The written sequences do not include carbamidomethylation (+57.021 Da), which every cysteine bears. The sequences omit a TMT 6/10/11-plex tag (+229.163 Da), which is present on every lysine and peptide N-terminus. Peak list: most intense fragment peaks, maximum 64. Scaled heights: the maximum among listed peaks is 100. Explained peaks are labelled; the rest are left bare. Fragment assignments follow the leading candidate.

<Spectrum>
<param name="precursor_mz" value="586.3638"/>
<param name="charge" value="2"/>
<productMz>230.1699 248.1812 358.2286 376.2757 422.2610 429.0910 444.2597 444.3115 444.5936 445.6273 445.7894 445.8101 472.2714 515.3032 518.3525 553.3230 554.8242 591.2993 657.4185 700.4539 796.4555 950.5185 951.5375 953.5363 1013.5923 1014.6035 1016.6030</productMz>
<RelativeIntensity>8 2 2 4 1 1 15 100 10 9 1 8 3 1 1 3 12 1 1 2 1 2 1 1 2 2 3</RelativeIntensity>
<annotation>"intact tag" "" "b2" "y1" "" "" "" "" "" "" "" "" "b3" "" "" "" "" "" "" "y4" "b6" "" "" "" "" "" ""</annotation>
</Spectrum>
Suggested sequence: GANPNLK (confidence 0.90)
PTMs: only the fixed ones
Theoretical neutral mass: 1170.7127 Da
Matched intensity: 10%
Backbone bonds with an ion: 3 of 6
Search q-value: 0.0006
Protein match: Cyclin-dependent kinase 4 inhibitor C (Cdkn2c, Q8R5G4)
Position in protein: 60-66
Organism: Rattus norvegicus
Residues whose order the peaks leave open: G1-A2, P4-L6

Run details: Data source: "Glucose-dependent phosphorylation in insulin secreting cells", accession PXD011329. Sample organism: Rattus norvegicus. Recorded for this sample: strain: INS-1E; material: cell lysate; medium: Krebs-Ringer bicarbonate HEPES buffer; multiplexed conditions: high glucose 16.7 mM and low glucose 2.5 mM at 5, 30 and 60 min. The protease used was trypsin. Note that the instrument was LTQ Orbitrap Elite.